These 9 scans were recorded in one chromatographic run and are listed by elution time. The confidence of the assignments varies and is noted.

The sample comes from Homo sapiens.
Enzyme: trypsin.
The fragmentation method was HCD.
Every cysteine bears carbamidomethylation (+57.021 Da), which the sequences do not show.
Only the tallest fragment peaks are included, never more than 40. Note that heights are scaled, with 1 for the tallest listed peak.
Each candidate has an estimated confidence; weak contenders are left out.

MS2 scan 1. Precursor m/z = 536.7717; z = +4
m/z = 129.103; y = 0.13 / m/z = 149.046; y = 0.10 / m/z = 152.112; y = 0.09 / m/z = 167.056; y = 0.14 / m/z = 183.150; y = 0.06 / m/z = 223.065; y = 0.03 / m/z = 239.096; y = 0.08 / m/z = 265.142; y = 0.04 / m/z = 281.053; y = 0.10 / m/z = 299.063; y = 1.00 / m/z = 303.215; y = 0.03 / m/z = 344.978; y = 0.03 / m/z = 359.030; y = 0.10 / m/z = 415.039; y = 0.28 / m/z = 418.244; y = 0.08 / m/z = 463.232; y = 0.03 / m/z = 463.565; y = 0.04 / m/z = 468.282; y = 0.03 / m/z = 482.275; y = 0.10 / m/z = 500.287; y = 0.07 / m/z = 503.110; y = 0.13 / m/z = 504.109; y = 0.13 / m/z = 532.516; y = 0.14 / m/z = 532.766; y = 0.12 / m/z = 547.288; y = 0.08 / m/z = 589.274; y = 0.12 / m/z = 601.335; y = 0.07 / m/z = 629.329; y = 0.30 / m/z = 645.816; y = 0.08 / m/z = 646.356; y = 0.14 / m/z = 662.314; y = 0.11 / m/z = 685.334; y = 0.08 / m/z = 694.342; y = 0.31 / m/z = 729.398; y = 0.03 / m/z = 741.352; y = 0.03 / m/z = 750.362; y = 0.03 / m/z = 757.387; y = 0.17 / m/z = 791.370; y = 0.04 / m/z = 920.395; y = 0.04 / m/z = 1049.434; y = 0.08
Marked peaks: 303.215 (y2), 152.112 (y2++), 418.244 (y3), 547.288 (y4), 662.314 (y5), 920.395 (y7), 1049.434 (y8), 589.274 (y9++), 645.816 (y10++), 694.342 (y11++), 463.232 (y11+++), 500.287 (b4), 629.329 (b5), 757.387 (b6), 129.103 (y1-H2O), 265.142 (y4-H2O++), 685.334 (y11-H2O++), 482.275 (b4-H2O), 601.335 (a5), 729.398 (a6), 532.516 (p-NH3++++), 468.282 (int(PLKE)), 463.565 (y11+++ isotope), 532.766 (p-NH3++++ isotope)
Hits:
1. ERITEQPLKEEEDEDRK | 0.99
Modifications: none | Elemental formula: C88H146N26O36 | Organism: Homo sapiens | Residues the ladder does not order: E1-T4, R16-K17

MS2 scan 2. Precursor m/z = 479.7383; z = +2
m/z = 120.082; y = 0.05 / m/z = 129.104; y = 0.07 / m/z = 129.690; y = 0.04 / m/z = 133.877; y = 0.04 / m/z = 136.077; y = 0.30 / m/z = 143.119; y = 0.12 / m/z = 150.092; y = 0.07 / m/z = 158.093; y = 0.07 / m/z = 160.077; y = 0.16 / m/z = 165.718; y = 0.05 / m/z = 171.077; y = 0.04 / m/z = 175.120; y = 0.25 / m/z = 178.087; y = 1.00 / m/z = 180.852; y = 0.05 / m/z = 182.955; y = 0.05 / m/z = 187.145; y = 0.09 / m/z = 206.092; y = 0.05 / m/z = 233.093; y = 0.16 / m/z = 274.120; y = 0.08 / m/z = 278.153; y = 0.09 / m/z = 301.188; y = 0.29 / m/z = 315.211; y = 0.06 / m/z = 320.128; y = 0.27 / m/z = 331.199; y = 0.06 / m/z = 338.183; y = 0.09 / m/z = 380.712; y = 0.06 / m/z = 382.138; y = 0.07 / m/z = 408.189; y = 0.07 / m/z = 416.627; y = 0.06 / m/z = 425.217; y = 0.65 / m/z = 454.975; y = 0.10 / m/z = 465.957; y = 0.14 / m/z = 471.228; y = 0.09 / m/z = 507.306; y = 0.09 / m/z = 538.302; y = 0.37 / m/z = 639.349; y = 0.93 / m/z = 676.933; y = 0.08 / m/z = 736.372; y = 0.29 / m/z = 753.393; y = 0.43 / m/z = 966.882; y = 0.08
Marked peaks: 175.120 (y1), 338.183 (y2), 425.217 (y3), 538.302 (y4), 639.349 (y5), 753.393 (y6), 320.128 (b2), 158.093 (y1-NH3), 408.189 (y3-NH3), 736.372 (y6-NH3), 178.087 (a1), 471.228 (p-NH3++), 136.077 (Imm-Y)
Hits:
1. (ac)-YNTISYR | 0.99
Modifications: acetylation on the N-terminus | Elemental formula: C43H63N11O14 | Organism: Homo sapiens | Residues the ladder does not order: none

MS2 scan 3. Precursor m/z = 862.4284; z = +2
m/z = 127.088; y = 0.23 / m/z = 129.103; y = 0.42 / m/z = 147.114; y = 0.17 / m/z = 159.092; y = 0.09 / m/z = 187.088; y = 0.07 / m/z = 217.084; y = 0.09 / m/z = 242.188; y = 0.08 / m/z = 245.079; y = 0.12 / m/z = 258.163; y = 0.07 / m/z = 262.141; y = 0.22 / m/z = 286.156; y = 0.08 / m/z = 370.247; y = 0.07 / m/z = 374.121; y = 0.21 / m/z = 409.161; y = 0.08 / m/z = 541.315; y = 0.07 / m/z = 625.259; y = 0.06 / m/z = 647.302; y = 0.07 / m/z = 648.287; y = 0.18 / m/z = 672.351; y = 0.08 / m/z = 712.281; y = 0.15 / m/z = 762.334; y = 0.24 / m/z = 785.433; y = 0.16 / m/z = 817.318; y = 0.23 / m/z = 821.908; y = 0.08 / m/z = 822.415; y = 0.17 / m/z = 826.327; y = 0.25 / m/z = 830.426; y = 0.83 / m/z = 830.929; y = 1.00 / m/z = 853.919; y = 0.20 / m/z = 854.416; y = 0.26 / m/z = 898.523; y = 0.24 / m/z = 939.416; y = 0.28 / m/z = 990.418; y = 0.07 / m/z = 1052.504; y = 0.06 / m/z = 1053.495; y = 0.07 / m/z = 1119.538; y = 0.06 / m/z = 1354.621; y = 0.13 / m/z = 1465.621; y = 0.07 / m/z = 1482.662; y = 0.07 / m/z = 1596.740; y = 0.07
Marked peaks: 147.114 (y1), 262.141 (y2), 625.259 (y5), 712.281 (y6), 826.327 (y7), 939.416 (y8), 1052.504 (y9), 1354.621 (y12), 1482.662 (y13), 242.188 (b2), 370.247 (b3), 541.315 (b5), 672.351 (b6), 785.433 (b7), 898.523 (b8), 129.103 (y1-H2O), 648.287 (y6-CH4SO), 762.334 (y7-CH4SO), 1119.538 (y10-CH4SO), 1465.621 (y13-NH3), 830.426 (p-CH4SO++), 853.919 (p-NH3++), 830.929 (p-CH4SO++ isotope), 854.416 (p-NH3++ isotope)
Hits:
1. KLQGNMLLNSSM(ox)EDK | 0.99
Modifications: oxidation on M12 | Elemental formula: C70H122N20O26S2 | Organism: Homo sapiens | Residues the ladder does not order: K1-L2, G4-N5, S11-E13

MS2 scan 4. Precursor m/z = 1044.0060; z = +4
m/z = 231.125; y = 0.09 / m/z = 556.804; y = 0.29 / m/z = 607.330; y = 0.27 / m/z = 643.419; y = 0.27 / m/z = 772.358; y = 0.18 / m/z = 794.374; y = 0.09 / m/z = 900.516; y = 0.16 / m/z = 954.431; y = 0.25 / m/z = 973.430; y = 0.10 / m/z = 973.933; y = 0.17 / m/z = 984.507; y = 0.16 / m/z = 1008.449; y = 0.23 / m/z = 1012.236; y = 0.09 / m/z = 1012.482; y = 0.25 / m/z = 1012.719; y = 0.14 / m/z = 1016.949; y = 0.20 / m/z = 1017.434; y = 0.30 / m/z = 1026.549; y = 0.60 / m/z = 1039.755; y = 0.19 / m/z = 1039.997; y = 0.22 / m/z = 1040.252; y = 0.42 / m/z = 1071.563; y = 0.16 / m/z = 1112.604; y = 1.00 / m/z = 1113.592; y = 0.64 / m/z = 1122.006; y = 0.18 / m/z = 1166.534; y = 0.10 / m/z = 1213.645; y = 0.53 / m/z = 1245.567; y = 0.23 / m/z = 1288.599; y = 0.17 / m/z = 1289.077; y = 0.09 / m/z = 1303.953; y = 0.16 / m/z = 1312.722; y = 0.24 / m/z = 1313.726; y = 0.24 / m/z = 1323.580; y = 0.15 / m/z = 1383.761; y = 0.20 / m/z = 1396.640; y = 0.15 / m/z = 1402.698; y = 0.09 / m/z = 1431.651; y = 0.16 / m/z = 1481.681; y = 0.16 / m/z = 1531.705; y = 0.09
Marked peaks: 643.419 (y6), 900.516 (y8), 1112.604 (y10), 556.804 (y10++), 1213.645 (y11), 607.330 (y11++), 1312.722 (y12), 1383.761 (y13), 1113.592 (b9), 772.358 (b13++), 973.430 (b17++), 1016.949 (b18++), 1122.006 (b20++), 954.431 (b27+++), 1008.449 (b18-NH3++), 1039.755 (p-NH3++++), 973.933 (b17++ isotope), 1039.997 (p-NH3++++ isotope), 1040.252 (p-NH3++++ 2nd isotope), 1313.726 (y12 isotope)
Hits:
1. KHEEVSQFKEEGDASEDSPLSSASSQAVTPDEQPTLGKK | 0.90
Modifications: none | Elemental formula: C175H278N48O70 | Organism: Homo sapiens | Residues the ladder does not order: K1-K9, E10-D13, A14-D17, P19-L20, S21-Q26, P30-D31, E32-Q33, P34-K39

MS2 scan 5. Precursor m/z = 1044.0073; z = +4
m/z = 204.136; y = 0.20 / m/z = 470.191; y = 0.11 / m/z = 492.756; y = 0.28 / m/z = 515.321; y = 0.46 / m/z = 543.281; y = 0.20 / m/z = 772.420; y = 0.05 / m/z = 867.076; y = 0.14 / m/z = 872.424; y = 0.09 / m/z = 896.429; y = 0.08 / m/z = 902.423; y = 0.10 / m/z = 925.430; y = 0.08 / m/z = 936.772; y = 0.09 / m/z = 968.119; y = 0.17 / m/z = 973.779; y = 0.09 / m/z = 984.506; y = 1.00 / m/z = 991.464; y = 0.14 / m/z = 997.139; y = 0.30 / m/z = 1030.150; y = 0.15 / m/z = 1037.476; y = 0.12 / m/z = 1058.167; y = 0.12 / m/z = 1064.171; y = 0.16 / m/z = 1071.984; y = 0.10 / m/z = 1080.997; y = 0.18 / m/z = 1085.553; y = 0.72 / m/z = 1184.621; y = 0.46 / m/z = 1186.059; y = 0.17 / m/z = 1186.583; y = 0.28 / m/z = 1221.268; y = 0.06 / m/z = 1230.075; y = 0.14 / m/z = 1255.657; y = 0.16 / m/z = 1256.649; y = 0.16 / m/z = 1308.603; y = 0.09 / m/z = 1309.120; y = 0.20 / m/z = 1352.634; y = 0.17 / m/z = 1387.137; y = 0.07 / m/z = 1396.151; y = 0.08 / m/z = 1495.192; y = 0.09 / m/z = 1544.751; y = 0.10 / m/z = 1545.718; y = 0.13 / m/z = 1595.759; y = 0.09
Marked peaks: 204.136 (y2), 515.321 (y5), 772.420 (y7), 984.506 (y9), 492.756 (y9++), 1085.553 (y10), 543.281 (y10++), 1184.621 (y11), 1255.657 (y12), 1309.120 (y26++), 1037.476 (b18++), 1080.997 (b19++), 1186.059 (b21++), 1308.603 (b24++), 1495.192 (b28++), 997.139 (b28+++), 1030.150 (b29+++), 1595.759 (y31-NH3++), 1071.984 (b19-H2O++), 1387.137 (b26-NH3++), 470.191 (int(PDEQ))
Hits:
1. KKHEEVSQFKEEGDASEDSPLSSASSQAVTPDEQPTLGK | 0.90
Modifications: none | Elemental formula: C175H278N48O70 | Organism: Homo sapiens | Residues the ladder does not order: K1-G13, D14-D18, P20-L21, S22-A24, S25-Q27, P31-D32, E33-Q34, P35-L37, G38-K39

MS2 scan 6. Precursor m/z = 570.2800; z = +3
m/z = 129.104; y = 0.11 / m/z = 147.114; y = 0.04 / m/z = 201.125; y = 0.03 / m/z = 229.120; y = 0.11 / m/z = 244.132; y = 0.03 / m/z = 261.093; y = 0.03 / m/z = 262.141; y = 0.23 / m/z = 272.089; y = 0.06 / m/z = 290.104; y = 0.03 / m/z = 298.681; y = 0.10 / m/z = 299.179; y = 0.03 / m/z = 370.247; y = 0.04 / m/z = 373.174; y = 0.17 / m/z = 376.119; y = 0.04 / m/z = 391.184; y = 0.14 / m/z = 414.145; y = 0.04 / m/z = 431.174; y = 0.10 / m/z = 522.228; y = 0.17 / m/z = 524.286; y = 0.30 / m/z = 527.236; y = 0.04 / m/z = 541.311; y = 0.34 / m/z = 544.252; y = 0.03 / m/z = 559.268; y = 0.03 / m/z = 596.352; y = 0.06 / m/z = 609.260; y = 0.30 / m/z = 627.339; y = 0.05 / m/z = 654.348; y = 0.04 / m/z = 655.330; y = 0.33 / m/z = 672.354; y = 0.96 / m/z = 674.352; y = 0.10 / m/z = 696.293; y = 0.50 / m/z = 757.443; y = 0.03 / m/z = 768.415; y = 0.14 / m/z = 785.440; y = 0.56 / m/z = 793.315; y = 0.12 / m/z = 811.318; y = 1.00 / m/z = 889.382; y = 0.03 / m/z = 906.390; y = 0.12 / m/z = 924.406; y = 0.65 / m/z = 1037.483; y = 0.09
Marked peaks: 147.114 (y1), 262.141 (y2), 391.184 (y3), 522.228 (y4), 609.260 (y5), 696.293 (y6), 811.318 (y7), 924.406 (y8), 1037.483 (y9), 370.247 (b3), 541.311 (b5), 672.354 (b6), 785.440 (b7), 129.104 (y1-H2O), 244.132 (y2-H2O), 373.174 (y3-H2O), 793.315 (y7-H2O), 906.390 (y8-H2O), 524.286 (b5-NH3), 654.348 (b6-H2O), 655.330 (b6-NH3), 768.415 (b7-NH3), 757.443 (a7), 201.125 (int(LN(deam)-CO)), 229.120 (int(LN(deam))), 261.093 (int(ME)), 376.119 (int(MED)), 431.174 (int(QGNM))
Hits:
1. KLQGNMLLN(deam)SSMEDK | 0.90
Modifications: deamidation on N9 | Elemental formula: C70H121N19O26S2 | Organism: Homo sapiens | Residues the ladder does not order: K1-Q3, G4-N5

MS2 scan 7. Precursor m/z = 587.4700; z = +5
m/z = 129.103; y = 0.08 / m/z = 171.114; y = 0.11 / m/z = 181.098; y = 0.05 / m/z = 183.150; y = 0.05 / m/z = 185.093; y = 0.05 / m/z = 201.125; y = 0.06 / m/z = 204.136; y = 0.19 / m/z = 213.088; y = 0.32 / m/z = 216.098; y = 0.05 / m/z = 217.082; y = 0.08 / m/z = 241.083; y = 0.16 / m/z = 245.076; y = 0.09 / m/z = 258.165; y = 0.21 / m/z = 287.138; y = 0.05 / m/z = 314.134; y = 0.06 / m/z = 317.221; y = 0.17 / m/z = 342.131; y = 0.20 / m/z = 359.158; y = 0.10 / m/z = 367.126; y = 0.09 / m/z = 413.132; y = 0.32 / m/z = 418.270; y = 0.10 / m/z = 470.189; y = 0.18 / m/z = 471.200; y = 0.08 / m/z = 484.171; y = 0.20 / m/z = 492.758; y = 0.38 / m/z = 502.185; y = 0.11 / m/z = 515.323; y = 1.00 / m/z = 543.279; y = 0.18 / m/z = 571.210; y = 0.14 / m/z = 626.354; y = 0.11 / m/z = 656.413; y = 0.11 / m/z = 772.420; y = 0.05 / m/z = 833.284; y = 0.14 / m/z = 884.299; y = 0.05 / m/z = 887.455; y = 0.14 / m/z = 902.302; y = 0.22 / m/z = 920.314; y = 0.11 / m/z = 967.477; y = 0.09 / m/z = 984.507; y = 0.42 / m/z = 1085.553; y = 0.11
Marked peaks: 204.136 (y2), 317.221 (y3), 418.270 (y4), 515.323 (y5), 258.165 (y5++), 772.420 (y7), 887.455 (y8), 984.507 (y9), 492.758 (y9++), 1085.553 (y10), 543.279 (y10++), 502.185 (b5), 833.284 (b8), 920.314 (b9), 129.103 (y1-H2O), 201.125 (y4-NH3++), 626.354 (y6-NH3), 967.477 (y9-NH3), 241.083 (b2-H2O), 413.132 (b4-H2O), 484.171 (b5-H2O), 571.210 (b6-H2O), 902.302 (b9-H2O), 171.114 (int(AV)), 185.093 (int(SP)), 213.088 (int(PD)), 217.082 (int(SE)), 342.131 (int(PDE)), 470.189 (int(PDEQ))
Hits:
1. EEGDASEDSPLSSASSQ(deam)AVTPDEQPTLGK | 0.85
2. anything else | 0.15
Modifications: deamidation on Q17 | Elemental formula: C119H189N31O55 | Organism: Homo sapiens | Residues the ladder does not order: E1-A5, S6-D8, P10-V19, E23-Q24, G28-K29

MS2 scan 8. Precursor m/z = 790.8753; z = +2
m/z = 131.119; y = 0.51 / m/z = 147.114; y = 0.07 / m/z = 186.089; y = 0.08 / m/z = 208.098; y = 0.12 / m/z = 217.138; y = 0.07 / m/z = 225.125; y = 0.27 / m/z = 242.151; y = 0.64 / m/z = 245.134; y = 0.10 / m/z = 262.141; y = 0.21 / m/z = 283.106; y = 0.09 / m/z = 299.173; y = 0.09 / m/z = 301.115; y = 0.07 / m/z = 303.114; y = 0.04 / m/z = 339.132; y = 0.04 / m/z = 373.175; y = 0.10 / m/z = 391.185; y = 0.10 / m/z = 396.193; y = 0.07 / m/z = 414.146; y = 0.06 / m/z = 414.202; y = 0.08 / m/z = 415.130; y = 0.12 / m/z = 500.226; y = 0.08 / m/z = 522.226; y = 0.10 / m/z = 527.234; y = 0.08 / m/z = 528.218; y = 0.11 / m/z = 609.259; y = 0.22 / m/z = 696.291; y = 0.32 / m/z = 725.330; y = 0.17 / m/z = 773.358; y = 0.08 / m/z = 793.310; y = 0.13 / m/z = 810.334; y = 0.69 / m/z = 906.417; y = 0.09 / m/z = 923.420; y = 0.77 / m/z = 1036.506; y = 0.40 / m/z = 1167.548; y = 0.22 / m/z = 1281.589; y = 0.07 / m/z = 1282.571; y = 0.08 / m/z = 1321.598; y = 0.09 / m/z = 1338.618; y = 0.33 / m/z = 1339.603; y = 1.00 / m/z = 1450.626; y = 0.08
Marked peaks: 147.114 (y1), 262.141 (y2), 391.185 (y3), 522.226 (y4), 609.259 (y5), 696.291 (y6), 810.334 (y7), 923.420 (y8), 1036.506 (y9), 1167.548 (y10), 1282.571 (y11), 1339.603 (y12), 242.151 (b2), 299.173 (b3), 414.202 (b4), 373.175 (y3-H2O), 793.310 (y7-NH3), 1450.626 (y13-NH3), 725.330 (y13-H2O++), 225.125 (b2-NH3), 396.193 (b4-H2O), 527.234 (b5-H2O), 528.218 (b5-NH3), 186.089 (int(QG)), 217.138 (int(ML-CO)), 245.134 (int(ML)), 301.115 (int(QGN(deam)))
Hits:
1. LQGN(deam)MLLNSSMEDK | 0.99
Modifications: deamidation on N4 | Elemental formula: C64H109N17O25S2 | Organism: Homo sapiens | Residues the ladder does not order: L1-Q2

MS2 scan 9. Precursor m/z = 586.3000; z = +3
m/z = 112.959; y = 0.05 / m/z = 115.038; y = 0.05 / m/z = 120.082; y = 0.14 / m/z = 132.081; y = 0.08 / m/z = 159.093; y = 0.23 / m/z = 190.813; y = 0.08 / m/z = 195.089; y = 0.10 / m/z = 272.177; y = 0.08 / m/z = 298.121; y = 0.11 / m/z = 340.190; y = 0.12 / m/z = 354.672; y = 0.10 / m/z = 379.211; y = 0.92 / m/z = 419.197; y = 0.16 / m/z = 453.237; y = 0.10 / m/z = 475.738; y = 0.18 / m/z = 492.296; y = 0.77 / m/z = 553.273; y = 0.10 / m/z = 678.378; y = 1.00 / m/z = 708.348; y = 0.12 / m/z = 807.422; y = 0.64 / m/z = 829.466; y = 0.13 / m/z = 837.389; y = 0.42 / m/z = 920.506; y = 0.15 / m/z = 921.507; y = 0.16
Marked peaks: 379.211 (y3), 492.296 (y4), 678.378 (y5), 807.422 (y6), 920.506 (y7), 708.348 (b7), 354.672 (b7++), 837.389 (b8), 419.197 (b8++), 475.738 (b9++), 195.089 (int(GH)), 120.082 (Imm-F), 159.093 (Imm-W), 921.507 (y7 isotope)
Hits:
1. N(deam)KGHQAAEIEWLGFR | 0.50
2. NKGHQ(deam)AAEIEWLGFR | 0.40
Too few site-determining ions to place the modification firmly.
Organism: Homo sapiens